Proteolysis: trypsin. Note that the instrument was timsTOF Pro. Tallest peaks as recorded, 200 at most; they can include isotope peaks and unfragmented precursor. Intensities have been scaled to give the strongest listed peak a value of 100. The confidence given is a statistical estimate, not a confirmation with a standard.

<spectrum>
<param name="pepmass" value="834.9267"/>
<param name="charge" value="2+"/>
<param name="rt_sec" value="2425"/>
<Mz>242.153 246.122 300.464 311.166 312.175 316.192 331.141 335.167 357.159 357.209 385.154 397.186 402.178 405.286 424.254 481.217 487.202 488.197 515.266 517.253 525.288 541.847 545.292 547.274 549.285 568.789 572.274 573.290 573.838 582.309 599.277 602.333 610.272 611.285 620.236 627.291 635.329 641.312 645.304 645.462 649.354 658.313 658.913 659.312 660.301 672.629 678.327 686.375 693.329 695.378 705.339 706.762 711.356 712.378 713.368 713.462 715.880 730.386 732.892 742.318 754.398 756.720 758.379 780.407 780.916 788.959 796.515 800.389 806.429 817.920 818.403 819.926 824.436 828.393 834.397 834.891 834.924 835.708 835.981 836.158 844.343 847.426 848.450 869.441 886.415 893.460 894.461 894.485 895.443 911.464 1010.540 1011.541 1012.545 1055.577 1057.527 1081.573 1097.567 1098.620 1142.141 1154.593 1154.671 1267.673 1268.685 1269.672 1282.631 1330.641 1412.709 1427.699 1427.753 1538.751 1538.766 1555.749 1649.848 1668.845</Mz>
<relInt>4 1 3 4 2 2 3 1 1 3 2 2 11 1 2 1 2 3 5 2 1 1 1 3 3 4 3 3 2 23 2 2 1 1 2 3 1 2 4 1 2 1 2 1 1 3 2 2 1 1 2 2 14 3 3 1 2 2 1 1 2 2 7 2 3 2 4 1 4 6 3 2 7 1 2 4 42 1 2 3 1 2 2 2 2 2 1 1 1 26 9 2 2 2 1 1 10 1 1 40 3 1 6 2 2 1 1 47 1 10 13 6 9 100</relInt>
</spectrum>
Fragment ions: 525.29: y4, 582.31: y5 +G, 711.36: y6 +E, 824.44: y7 +L, 911.46: y8 +S, 1010.54: y9 +V, 1097.57: y10 +S, 549.29: y10(2+), 1154.59: y11 +G, 1267.67: y12 +I, 1427.70: y13 +C[Carbamidomethyl], 1555.75: y14 +Q, 242.15: b2 +LQ, 402.18: b3 +C[Carbamidomethyl], 515.27: b4 +I, 572.27: b5 +G, 659.31: b6 +S, 758.38: b7 +V, 641.31: b12(2+), 693.33: y6-H2O, 806.43: y7-H2O, 893.46: y8-H2O, 568.79: y11-H2O(2+), 705.34: y13-H2O(2+), 1538.75: y14-NH3, 385.15: b3-NH3, 828.39: b8-NH3, 730.39: a7, 834.92: prec(2+), 1668.85: prec, 331.14: internal C[Carbamidomethyl]IG, 357.21: internal IGSV, 894.46: y8-H2O isotope, 1011.54: y9 isotope, 1012.55: y9 2nd isotope
ID: LQC[Carbamidomethyl]IGSVSLEGHNVR (very high)
Formula: C69H117N23O23S
Precursor mass error: -1.5 ppm
Matched intensity: 70%
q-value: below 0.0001
Order not fixed by the main ion series: N13-R15